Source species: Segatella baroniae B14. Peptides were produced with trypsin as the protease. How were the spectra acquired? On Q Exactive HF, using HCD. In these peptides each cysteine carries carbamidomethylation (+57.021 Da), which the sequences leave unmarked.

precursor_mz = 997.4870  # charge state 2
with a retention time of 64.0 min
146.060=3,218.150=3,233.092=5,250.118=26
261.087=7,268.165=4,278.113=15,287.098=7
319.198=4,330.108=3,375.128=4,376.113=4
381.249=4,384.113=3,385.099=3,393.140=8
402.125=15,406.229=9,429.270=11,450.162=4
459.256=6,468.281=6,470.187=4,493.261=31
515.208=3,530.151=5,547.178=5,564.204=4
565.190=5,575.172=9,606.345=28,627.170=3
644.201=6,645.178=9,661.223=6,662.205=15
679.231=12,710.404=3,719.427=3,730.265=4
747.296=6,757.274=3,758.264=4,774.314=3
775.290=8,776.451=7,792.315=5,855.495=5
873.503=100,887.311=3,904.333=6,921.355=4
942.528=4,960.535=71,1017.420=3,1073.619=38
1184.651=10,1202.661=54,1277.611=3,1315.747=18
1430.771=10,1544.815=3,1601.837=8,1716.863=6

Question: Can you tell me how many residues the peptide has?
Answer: The peptide has 19 residues.

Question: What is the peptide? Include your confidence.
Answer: NYDGNDIELSPGIISSTAK (0.99)

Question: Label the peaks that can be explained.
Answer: 218.150 y2 | 319.198 y3 | 406.229 y4 | 493.261 y5 | 606.345 y6 | 719.427 y7 | 776.451 y8 | 873.503 y9 | 960.535 y10 | 1073.619 y11 | 1202.661 y12 | 1315.747 y13 | 1430.771 y14 | 1544.815 y15 | 1601.837 y16 | 1716.863 y17 | 278.113 b2 | 393.140 b3 | 450.162 b4 | 564.204 b5 | 679.231 b6 | 792.315 b7 | 921.355 b8 | 855.495 y9-H2O | 942.528 y10-H2O | 1184.651 y12-H2O | 261.087 b2-NH3 | 375.128 b3-H2O | 376.113 b3-NH3 | 547.178 b5-NH3 | 661.223 b6-H2O | 662.205 b6-NH3 | 775.290 b7-NH3 | 904.333 b8-NH3 | 1017.420 b9-NH3 | 250.118 a2 | 268.165 internal PGI | 287.098 internal DGN | 381.249 internal PGII | 402.125 internal DGND | 468.281 internal PGIIS

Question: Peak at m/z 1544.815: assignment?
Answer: You are looking at y15 at m/z 1544.815, which corresponds to the last 15 residues (NDIELSPGIISSTAK), charge 1+.

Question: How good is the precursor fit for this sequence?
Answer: Calculated m/z 997.4893 implies an error of -2.3 ppm.

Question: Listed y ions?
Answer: y2, y3, y4, y5, y6, y7, y8, y9, y10, y11, y12, y13, y14, y15, y16 and y17.

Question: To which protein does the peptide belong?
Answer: Peptidase T (pepT, D8DUS1), residues 96 to 114.